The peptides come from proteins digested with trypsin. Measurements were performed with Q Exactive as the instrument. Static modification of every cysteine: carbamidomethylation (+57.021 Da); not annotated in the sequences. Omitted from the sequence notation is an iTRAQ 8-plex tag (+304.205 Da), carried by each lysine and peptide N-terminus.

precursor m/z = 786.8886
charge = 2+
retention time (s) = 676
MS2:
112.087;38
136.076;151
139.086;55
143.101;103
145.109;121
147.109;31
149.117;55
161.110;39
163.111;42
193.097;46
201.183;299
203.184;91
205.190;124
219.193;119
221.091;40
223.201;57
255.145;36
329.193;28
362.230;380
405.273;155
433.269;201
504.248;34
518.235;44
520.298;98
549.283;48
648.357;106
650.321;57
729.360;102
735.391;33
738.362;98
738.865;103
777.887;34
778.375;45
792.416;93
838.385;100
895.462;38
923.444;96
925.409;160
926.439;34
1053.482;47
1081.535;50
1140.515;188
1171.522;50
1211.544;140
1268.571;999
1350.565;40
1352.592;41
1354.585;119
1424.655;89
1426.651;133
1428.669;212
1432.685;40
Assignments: y3+ +GRP 329.19, y5+ +GY 549.28, y6+ +T 650.32, y9+ +AGM[Oxidation] 925.41, y10+ +Q 1053.48, y11+ +S 1140.52, y12+ +A 1211.54, b1+ +G 362.23, b2+ +A 433.27, b3+ +S 520.30, b4+ +Q 648.36, b7+ +AGM[Oxidation] 923.44, b9+ +TG 1081.54, b12++ +YGR 729.36, y2-NH3+ 255.15, y10-H2O++ 518.24, a2+ 405.27, a7+ 895.46, prec-H2O++ 777.89, prec-NH3++ 778.38, immonium R-NH3 112.09, immonium Y 136.08
Peptide matches:
1. GASQAGM[Oxidation]TGYGRP (99%)
Modified residues: oxidation on M7 | Molecular formula: C58[13C]7H105N20[15N]O22S | Error: -2.7 ppm | Neutral mass: 1571.763 Da | Termini: one end was not made by the enzyme | Order not shown by the fragments: A5-M7, G11-R12